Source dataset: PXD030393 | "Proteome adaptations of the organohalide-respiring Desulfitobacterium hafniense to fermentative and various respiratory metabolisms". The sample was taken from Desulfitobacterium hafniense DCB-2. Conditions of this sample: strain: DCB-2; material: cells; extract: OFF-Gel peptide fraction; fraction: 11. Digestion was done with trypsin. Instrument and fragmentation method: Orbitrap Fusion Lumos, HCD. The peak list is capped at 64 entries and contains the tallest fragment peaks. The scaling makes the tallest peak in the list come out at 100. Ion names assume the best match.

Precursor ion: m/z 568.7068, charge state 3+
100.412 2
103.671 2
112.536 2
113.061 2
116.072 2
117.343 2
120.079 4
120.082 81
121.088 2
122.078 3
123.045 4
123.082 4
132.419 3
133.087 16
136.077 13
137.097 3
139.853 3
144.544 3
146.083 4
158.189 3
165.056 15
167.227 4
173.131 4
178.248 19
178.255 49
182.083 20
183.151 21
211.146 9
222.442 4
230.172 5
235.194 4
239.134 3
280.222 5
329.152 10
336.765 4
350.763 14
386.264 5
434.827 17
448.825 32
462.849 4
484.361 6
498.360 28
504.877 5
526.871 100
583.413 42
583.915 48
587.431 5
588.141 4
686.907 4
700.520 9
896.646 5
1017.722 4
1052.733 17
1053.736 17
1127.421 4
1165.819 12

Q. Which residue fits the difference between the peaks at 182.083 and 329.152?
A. Delta = 147.069; match: phenylalanine (F) (residue mass 147.068).

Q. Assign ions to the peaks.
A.
* 182.083 = y1 +Y
* 329.152 = y2 +F
* 587.431 = b1 +(tmt)-K(tmt)
* 700.520 = b2 +I
* 350.763 = b2(2+)
* 896.646 = b4 +PV
* 448.825 = b4(2+)
* 498.360 = b5(2+) +V
* 1052.733 = b6 +G
* 526.871 = b6(2+)
* 1165.819 = b7 +I
* 583.413 = b7(2+)
* 183.151 = IP-CO internal
* 211.146 = IP internal
* 120.082 = immonium F
* 136.077 = immonium Y
* 230.172 = cleaved tag
* 583.915 = b7(2+) isotope
* 1053.736 = b6 isotope

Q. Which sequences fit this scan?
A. (tmt)-K(tmt)IPVVGIPIFY - confident

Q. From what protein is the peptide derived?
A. Methicillin resistance protein (Dhaf_4843, B8FZ86), residues 66 to 76.

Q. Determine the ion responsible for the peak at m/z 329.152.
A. m/z 329.152 is assigned as y2, that is, the last 2 residues (FY), charge 1+.

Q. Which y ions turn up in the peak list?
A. y1 and y2.

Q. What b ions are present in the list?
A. b1, b2, b4, b5, b6 and b7.